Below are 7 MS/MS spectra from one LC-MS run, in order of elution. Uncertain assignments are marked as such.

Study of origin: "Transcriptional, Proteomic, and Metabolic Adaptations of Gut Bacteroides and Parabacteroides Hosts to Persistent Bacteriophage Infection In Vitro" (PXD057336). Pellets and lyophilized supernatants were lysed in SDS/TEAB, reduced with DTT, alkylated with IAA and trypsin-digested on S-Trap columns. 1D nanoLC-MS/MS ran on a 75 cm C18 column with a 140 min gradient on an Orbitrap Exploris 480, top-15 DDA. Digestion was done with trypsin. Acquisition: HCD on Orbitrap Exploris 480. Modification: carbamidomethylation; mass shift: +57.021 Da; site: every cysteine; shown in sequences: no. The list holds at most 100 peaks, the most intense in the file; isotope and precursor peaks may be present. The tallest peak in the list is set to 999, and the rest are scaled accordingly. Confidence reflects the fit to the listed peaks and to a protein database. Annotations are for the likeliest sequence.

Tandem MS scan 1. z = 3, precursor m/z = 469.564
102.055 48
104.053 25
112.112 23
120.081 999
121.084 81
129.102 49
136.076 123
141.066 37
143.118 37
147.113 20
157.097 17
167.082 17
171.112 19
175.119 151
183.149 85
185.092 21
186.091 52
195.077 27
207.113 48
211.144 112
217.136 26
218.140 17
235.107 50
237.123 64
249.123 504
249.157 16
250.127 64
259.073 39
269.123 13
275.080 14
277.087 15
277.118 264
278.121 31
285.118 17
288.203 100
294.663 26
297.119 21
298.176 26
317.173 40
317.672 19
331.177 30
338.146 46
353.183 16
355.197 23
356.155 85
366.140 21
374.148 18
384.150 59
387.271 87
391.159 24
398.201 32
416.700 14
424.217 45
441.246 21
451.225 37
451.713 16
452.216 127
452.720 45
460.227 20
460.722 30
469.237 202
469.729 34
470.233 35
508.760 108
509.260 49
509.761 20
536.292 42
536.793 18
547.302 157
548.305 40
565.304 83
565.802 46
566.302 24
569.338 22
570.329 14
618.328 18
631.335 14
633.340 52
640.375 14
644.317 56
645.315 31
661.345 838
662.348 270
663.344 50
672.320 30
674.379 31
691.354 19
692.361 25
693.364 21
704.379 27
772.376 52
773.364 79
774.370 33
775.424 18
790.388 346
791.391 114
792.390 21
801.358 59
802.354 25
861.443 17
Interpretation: none found
A peptide near this m/z would explain some peaks: FENCVIR/2 at m/z 469.23, with 175.119 y1, 277.118 b2, 288.203 y2, 387.271 y3, 391.159 b3, 547.302 y4, 661.345 y5, 790.388 y6

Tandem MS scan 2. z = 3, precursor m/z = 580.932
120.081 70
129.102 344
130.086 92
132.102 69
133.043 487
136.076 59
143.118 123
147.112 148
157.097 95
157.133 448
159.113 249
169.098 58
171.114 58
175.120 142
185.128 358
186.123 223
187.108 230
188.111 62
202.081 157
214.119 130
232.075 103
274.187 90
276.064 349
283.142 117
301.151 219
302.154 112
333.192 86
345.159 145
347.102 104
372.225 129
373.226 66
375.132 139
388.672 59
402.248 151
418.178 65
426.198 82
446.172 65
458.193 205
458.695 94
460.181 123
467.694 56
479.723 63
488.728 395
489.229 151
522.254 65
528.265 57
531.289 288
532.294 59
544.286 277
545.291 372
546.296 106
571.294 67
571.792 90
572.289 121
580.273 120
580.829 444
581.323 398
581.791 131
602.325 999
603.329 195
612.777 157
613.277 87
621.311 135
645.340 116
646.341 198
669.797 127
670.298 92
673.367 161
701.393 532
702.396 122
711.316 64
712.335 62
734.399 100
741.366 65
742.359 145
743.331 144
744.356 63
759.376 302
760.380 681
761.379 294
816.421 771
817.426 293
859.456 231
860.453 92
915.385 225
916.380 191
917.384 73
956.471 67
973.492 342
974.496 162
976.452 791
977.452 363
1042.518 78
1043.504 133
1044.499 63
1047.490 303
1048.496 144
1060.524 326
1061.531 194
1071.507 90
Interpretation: no confident match

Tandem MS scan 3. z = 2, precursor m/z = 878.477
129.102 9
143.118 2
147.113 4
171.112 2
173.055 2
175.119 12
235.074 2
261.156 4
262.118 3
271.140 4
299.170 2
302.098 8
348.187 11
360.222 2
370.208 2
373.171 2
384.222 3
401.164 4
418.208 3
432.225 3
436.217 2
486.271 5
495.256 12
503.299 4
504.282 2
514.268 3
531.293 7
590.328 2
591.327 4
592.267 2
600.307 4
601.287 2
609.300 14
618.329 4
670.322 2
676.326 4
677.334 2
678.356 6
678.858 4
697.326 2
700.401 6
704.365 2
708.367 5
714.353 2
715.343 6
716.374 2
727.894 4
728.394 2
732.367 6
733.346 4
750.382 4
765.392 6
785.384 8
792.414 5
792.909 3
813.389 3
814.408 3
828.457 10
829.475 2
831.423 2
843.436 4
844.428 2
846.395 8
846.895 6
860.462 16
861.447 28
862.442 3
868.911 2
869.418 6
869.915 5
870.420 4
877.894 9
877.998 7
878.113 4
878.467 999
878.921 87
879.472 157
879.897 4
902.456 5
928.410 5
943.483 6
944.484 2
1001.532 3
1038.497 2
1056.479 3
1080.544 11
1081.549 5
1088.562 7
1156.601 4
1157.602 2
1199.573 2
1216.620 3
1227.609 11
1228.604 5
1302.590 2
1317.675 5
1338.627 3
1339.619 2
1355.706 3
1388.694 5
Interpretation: not identified
A peptide near this m/z would explain some peaks: GDEVKFHDQPVSIER/2 at m/z 878.44, with 173.055 b2, 175.119 y1, 302.098 b3, 401.164 b4, 676.326 b6, 700.401 y6, 813.389 b7, 828.457 y7, 928.410 b8, 943.483 y8, 1056.479 b9, 1080.544 y9, 1227.609 y10, 1339.619 b12, 1355.706 y11

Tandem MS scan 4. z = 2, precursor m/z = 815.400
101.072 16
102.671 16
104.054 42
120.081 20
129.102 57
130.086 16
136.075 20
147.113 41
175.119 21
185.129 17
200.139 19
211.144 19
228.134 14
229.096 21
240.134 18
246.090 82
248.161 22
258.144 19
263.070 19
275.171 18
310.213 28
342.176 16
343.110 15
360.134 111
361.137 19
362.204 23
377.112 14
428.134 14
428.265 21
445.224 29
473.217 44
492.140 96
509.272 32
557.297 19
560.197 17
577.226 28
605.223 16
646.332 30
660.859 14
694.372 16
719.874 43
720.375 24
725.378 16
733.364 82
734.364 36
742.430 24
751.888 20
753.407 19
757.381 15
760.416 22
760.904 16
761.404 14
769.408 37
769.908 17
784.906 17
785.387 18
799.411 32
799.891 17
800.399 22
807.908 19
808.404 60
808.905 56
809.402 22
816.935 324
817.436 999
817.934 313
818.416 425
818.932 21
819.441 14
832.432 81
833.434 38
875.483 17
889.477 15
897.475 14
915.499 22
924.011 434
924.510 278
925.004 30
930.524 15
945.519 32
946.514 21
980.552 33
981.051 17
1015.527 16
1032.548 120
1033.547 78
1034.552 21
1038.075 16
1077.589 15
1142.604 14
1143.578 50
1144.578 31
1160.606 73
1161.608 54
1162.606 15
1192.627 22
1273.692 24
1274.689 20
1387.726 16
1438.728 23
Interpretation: no peptide assigned

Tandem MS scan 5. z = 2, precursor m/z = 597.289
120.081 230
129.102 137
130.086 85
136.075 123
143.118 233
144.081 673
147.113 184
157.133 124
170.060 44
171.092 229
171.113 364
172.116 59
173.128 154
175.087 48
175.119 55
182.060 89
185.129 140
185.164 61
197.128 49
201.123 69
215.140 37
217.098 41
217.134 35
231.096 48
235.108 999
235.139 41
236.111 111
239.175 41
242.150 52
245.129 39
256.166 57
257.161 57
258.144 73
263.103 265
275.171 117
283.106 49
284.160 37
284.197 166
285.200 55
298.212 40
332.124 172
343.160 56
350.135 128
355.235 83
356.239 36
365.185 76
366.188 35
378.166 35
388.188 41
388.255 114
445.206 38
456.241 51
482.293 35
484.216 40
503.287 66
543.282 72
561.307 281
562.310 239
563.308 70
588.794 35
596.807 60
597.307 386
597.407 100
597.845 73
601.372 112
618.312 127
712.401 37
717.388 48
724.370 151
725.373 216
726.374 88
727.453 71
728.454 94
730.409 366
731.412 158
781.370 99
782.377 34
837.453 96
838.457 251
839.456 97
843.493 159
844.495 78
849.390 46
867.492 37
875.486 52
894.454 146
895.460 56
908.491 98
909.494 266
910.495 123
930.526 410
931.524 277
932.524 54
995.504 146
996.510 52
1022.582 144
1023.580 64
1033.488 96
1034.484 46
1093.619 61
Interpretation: unidentified
A peptide near this m/z would explain some peaks: VALALYPVSMK/2 at m/z 596.34, with 147.113 y1, 171.113 b2, 284.197 b3, 355.235 b4, 365.185 y3, 561.307 y5, 724.370 y6, 837.453 y7, 908.491 y8

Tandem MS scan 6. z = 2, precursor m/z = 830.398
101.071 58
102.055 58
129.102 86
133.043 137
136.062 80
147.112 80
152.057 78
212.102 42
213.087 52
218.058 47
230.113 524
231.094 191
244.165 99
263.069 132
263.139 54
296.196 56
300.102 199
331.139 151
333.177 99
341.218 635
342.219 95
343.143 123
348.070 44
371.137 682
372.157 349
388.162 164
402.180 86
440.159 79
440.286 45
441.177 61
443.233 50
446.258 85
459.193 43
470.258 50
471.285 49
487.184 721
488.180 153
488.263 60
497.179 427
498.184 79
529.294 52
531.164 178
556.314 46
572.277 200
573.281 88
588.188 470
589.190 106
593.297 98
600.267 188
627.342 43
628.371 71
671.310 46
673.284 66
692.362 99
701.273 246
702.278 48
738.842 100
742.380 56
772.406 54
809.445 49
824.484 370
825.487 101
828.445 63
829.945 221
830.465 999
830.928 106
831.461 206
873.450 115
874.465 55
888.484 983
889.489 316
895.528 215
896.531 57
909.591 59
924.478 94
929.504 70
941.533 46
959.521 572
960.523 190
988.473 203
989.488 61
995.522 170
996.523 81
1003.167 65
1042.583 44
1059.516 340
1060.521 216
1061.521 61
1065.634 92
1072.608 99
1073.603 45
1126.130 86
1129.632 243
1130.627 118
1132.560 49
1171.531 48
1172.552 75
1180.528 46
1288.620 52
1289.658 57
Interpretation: none found

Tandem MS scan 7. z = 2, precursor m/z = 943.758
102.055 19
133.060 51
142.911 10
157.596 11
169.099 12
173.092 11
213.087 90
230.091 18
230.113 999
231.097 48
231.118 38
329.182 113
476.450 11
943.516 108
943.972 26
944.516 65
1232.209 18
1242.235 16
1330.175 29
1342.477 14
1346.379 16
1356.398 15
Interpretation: none found